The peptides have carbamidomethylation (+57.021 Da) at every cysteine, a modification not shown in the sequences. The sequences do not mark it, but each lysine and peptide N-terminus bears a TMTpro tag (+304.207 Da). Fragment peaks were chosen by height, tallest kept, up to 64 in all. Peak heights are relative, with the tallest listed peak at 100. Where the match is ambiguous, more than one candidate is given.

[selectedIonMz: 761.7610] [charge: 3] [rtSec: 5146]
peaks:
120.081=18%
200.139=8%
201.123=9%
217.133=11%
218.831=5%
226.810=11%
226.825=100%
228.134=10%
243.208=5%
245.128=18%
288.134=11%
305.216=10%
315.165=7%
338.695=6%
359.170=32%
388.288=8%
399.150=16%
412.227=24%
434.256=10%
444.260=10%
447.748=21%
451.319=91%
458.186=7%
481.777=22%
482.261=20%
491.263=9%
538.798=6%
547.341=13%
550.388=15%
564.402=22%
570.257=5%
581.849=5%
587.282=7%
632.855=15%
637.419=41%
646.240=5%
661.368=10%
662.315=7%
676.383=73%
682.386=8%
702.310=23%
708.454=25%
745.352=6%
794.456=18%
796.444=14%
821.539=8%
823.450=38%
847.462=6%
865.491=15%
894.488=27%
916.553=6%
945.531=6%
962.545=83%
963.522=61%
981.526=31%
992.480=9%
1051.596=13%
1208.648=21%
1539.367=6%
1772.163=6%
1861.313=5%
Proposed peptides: {"EIEFASLNIPAS[+27.9949]DIK": "probable"}
PTMs: formylation on S12; Elemental formula: C91[13C]14H169N19[15N]4O32; Theoretical neutral mass: 2282.2655 Da; Error: -1.9 ppm; Matched intensity: 47%; Source protein: Electron transfer flavoprotein subunit beta (etfB, Q6MRQ2); Protein's organism: Bdellovibrio bacteriovorus
Fragment annotation:
m/z 451.319: y1+
m/z 962.545: y6+
m/z 676.383: b3+
m/z 823.450: b4+
m/z 981.526: b6+
m/z 894.488: b5+
m/z 481.777: y6++
m/z 564.402: y2+
m/z 1208.648: b8+
m/z 794.456: y4+
m/z 120.081: Imm-F
m/z 399.150: internal PAS[+27.9949]D
m/z 865.491: y5+
m/z 547.341: b2+
m/z 305.216: cleaved tag
m/z 228.134: internal LN
m/z 434.256: b1+
m/z 201.123: internal SL
m/z 200.139: internal LN-CO
m/z 315.165: internal SLN

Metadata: Proteolysis was carried out with trypsin. The instrument in this experiment was Orbitrap Fusion Lumos.